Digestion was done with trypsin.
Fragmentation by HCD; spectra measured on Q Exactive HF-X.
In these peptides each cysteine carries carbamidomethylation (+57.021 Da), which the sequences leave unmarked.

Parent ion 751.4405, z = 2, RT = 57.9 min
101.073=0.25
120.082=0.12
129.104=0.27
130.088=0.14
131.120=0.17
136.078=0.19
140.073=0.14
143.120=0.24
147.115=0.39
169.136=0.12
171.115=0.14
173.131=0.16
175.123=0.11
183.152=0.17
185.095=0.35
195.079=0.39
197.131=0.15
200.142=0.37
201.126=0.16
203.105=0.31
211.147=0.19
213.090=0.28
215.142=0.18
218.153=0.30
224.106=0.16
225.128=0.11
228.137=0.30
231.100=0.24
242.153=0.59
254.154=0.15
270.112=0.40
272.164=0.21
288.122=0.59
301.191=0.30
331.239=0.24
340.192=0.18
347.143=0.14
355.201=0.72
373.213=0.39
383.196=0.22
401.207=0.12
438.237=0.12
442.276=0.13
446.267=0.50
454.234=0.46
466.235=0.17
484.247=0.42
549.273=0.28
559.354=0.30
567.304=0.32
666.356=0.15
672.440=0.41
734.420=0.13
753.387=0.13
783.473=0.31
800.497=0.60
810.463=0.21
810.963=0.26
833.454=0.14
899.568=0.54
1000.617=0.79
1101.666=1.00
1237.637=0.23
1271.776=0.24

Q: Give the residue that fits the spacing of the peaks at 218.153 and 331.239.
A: Delta = 113.086; match: leucine or isoleucine (L/I) (residue mass 113.084).

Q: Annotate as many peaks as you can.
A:
- 147.115: y1 +K
- 218.153: y2 +A
- 331.239: y3 +L
- 446.267: y4 +D
- 559.354: y5 +L
- 672.440: y6 +L
- 800.497: y7 +Q
- 899.568: y8 +V
- 1000.617: y9 +T
- 1101.666: y10 +T
- 1271.776: y12 +GL
- 231.100: b2 +ET
- 288.122: b3 +G
- 401.207: b4 +L
- 129.104: y1-H2O
- 130.088: y1-NH3
- 200.142: y2-H2O
- 201.126: y2-NH3
- 783.473: y7-NH3
- 213.090: b2-H2O
- 270.112: b3-H2O
- 383.196: b4-H2O
- 484.247: b5-H2O
- 203.105: a2
- 373.213: a4
- 143.120: internal GL-CO
- 171.115: internal GL
- 197.131: internal LT-H2O
- 215.142: internal LT
- 228.137: internal VQ
- 242.153: internal QL
- 254.154: internal TGL-H2O
- 272.164: internal TGL
- 101.073: imm. Q

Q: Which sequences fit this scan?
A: {"ETGLTTVQLLDLAK": "near certain, 99%"}

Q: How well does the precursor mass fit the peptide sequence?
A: +17.6 ppm, based on a calculated m/z of 751.4272.

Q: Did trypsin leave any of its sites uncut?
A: Missed sites: 0.

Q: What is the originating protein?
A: DNA binding domain-containing protein (RAK27_08840, A0AAW9JZ31, Carnobacterium maltaromaticum), residues 71 to 84.